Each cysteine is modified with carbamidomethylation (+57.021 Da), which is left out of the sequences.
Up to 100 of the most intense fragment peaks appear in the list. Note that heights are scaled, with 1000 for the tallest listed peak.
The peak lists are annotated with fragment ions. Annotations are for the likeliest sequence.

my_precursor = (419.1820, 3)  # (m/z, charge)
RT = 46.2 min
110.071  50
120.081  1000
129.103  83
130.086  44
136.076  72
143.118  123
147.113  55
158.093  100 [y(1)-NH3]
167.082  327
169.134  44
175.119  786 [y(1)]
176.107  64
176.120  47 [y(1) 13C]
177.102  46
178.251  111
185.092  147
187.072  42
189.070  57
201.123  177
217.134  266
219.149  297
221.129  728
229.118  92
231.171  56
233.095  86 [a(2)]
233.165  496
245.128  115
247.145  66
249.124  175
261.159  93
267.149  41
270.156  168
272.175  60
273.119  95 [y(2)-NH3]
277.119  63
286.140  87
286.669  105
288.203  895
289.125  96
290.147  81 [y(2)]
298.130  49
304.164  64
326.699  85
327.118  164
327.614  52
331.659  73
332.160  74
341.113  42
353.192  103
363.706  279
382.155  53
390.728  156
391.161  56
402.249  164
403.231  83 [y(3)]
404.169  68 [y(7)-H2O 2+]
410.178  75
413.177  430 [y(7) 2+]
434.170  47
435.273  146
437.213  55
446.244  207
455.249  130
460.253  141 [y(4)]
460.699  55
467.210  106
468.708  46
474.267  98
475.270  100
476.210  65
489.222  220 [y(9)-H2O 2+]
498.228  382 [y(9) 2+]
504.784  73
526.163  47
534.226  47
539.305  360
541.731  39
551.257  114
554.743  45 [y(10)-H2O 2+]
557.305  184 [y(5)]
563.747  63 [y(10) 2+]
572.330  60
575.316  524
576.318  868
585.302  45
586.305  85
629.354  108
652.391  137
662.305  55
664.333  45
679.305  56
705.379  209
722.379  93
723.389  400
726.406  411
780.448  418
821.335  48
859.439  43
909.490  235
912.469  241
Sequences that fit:
1. EMGITEPGIDR, carrying a calcium ion in place of two protons (+37.947 Da) at an undetermined site - 0.90
Protein match: Ribosome-binding ATPase YchF (ychF, Q2RFN0)
Protein's organism: Moorella thermoacetica
Neutral mass: 1254.524 Da

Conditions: The sample derives from Moorella thermoacetica ATCC 39073. The sample: strain: ATCC 39073. Proteolysis was carried out with trypsin. Precursors were fragmented using HCD; instrument: Orbitrap Fusion Lumos.